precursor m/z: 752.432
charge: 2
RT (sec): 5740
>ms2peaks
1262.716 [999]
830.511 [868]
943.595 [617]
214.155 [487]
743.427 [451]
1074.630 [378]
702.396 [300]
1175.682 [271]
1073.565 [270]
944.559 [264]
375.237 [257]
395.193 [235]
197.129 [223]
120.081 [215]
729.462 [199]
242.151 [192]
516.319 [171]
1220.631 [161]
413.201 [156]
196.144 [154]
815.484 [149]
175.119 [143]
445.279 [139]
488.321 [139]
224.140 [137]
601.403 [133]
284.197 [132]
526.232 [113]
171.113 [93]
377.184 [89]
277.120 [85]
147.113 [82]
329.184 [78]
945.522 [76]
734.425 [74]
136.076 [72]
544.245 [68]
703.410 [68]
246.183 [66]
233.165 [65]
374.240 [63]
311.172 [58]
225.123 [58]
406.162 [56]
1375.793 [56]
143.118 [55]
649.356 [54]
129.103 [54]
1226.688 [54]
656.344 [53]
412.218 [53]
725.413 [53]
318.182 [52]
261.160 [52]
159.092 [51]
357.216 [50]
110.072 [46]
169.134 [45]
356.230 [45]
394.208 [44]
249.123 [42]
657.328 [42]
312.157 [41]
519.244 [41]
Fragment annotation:
ion	m/z
y1	175.119
y3	375.237
y4	488.321
y5	601.403
y6	729.462
y7	830.511
y8	943.595
y9	1074.630
y10	1175.682
y11	1262.716
y12	1375.793
b2	242.151
b3	329.184
y6-H2O²⁺	356.230
b2-H2O	224.140
b2-NH3	225.123
b3-H2O	311.172
b3-NH3	312.157
b4-H2O	412.218
b4-NH3	413.201
b5-NH3	544.245
b6-H2O	656.344
b6-NH3	657.328
a2	214.155
p-H2O²⁺	743.427
Interpretation: QLSTMITQLISLR
Assignment confidence: near certain
Runners-up: n/a
Explained intensity: 59%
Organism: Homo sapiens
Observed mass: 1502.849 Da

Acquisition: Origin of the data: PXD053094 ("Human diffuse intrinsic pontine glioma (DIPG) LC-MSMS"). The sample was sourced from Homo sapiens. Sample details: material: anti-Flag immunoprecipitate from whole-cell lysate; extract: Flag affinity pull-down, SDS-PAGE gel bands. The digesting enzyme was trypsin. The instrument was Q Exactive HF, and the fragmentation method was HCD.